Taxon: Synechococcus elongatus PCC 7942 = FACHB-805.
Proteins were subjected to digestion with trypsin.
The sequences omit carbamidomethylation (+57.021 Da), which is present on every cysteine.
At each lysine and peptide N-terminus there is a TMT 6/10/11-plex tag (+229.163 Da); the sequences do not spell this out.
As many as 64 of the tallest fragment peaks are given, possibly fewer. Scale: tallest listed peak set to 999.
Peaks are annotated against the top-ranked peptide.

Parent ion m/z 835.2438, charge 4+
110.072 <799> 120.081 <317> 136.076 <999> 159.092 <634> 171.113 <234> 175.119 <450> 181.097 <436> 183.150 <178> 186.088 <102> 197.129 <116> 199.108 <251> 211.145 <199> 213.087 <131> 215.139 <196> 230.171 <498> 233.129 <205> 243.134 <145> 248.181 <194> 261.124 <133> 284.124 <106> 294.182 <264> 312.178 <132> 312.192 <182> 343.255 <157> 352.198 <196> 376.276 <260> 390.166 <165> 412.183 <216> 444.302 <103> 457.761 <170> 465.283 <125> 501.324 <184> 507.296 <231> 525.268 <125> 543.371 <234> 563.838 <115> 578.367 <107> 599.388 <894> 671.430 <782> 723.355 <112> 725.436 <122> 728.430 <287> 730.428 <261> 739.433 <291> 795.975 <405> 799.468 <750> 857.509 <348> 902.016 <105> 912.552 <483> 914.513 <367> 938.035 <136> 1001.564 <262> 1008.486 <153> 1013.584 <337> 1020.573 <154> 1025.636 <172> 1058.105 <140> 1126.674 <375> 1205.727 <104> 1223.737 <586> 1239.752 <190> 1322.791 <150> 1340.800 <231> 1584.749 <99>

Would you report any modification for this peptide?
No reportable modification.

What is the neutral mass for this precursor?
3336.946 Da, the result of (m/z minus 1.00728) times 4.

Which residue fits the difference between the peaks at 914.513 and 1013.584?
The separation is 99.071, consistent with valine (V) at residue mass 99.068.

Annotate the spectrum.
y1 175.119; y5 599.388; y6 728.430; y7 799.468; y8 912.552; y9 1025.636; y11 1223.737; b1 343.255; b2 444.302; b3 543.371; b6 914.513; b7 1013.584; b8 1126.674; b9 1239.752; b10 1340.800; b11++ 739.433; b12++ 795.975; b14++ 902.016; b16++ 1001.564; b17++ 1058.105; y11-H2O 1205.727; b10-H2O 1322.791; b11-H2O++ 730.428; int. PT-CO 171.113; int. PT-H2O 181.097; int. IP-CO 183.150; int. LT-H2O 197.129; int. PT 199.108; int. IP 211.145; int. PD 213.087; int. LT 215.139; int. PDA 284.124; int. LPT-H2O 294.182; int. LPT 312.192; int. LTH 352.198; int. PDAQ 412.183; int. ILTH 465.283; int. PDAQL 525.268; imm H 110.072; whole tag 230.171

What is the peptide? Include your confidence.
LTVEQNVILTHIPDAQLPTLLAEPLLTR
Estimated confidence: 95%

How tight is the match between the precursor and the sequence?
That is an error of +7.1 ppm, since the calculated m/z is 835.2379.

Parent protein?
Ferredoxin--nitrite reductase (nirA, P39661), residues 354 to 381.